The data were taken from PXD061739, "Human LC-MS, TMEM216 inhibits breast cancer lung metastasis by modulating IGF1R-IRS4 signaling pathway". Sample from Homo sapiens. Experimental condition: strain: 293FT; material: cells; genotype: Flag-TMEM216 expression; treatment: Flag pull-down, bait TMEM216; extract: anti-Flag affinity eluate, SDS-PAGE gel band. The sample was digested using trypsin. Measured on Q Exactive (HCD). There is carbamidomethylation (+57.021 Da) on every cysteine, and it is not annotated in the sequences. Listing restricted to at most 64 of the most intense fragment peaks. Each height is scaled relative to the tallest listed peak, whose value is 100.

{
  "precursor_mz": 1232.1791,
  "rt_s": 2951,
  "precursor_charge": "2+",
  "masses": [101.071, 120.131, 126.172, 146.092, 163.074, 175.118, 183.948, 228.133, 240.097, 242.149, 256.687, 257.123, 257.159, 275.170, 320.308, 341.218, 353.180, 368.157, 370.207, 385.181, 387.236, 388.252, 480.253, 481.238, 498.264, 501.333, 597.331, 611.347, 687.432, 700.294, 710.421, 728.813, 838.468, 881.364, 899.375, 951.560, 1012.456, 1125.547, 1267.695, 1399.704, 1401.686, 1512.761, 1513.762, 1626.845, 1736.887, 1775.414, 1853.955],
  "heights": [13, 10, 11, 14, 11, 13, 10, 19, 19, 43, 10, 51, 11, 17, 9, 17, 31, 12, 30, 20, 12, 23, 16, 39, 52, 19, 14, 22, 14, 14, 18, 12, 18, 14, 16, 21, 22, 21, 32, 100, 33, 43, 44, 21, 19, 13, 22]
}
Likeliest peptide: IQQQIVQLLPDSSYYSVLLQK 0.99
Chemical formula: C113H183N27O34 | Monoisotopic mass: 2462.3421 Da | Matched intensity: 58% | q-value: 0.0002 | Source protein: Importin-8 (IPO8, O15397) | Organism: Homo sapiens | Precursor neutral mass: 2462.344 Da | Order not fixed by the main ion series: I1-Q2, P10-Y15, S16-V17, Q20-K21
Fragment assignments:
101.07 immonium Q
228.13 VQ internal
242.15 b2
257.12 QQ internal
257.16 y2-18
275.17 y2
341.22 QIV internal
353.18 b3-17
370.21 b3
385.18 QQQ internal
388.25 y3
480.25 b4-18
481.24 b4-17
498.26 b4
501.33 y4
611.35 b5
687.43 y6
710.42 b6
838.47 b7
951.56 b8
1399.70 y12
1736.89 y15-17